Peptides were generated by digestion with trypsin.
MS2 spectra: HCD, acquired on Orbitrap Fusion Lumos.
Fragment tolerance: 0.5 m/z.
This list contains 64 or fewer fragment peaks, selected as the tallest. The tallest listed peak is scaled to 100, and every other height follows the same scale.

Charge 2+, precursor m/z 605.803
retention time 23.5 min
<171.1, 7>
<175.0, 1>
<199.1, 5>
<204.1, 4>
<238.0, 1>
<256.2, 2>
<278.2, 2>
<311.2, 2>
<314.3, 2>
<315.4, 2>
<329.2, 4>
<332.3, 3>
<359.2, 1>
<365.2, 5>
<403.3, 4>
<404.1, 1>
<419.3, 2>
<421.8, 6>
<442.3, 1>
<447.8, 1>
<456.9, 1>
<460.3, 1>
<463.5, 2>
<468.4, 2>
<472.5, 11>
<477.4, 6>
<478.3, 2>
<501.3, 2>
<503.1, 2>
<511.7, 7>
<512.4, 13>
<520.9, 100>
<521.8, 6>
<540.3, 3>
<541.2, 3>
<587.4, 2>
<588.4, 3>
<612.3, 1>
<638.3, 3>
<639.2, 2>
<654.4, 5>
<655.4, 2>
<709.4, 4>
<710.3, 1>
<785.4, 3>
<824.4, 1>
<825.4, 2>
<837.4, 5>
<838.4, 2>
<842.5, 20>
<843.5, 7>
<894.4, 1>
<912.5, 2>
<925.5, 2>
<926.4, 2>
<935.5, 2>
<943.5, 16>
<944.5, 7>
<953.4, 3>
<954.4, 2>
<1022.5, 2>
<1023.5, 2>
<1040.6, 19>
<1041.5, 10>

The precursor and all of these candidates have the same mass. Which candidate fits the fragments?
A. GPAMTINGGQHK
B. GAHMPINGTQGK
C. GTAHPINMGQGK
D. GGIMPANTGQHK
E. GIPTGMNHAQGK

E
How many b and y ions does each candidate match? 0 for A, 3 for B, 2 for C, 1 for D and 13 for E.

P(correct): 0.99
Peaks accounted for: y2 (204.1); y3 (332.3); y4 (403.3); y5 (540.3); y7 (785.4); y8 (842.5); y8 2+ (421.8); y9 (943.5); y9 2+ (472.5); y10 (1040.6); y10 2+ (520.9); b2 (171.1); y8-NH3 (825.4); y9-NH3 (926.4); y10-NH3 (1023.5); y4 isotope (404.1); y8 isotope (843.5); y9 isotope (944.5); y10 isotope (1041.5)